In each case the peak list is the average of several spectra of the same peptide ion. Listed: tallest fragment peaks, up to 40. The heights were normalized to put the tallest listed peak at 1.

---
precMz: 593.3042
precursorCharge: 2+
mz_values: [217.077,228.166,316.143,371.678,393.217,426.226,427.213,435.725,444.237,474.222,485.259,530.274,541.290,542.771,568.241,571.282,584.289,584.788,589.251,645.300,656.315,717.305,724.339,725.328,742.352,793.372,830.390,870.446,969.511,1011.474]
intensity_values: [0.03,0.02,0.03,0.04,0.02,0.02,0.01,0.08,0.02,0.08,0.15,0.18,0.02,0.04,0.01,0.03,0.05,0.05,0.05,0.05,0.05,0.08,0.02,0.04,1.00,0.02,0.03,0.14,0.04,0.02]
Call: TDVKPDHFAR
How sure: secure
PTMs: none
Molecular formula: C52H80N16O16
Order not shown by the fragments: F8-A9
Assignments: 393.22 is y3, 530.27 is y4, 645.30 is y5, 742.35 is y6, 371.68 is y6^2, 870.45 is y7, 435.73 is y7^2, 969.51 is y8, 485.26 is y8^2, 542.77 is y9^2, 217.08 is b2, 316.14 is b3, 444.24 is b4, 541.29 is b5, 656.32 is b6, 793.37 is b7, 1011.47 is b9, 724.34 is y6-H2O, 725.33 is y6-NH3, 426.23 is b4-H2O, 427.21 is b4-NH3, 584.29 is precursor-H2O^2, 584.79 is precursor-NH3^2, 228.17 is int(VK), 568.24 is int(PDHFA)

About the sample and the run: Organism(s): Zea mays. Frag. method: CID.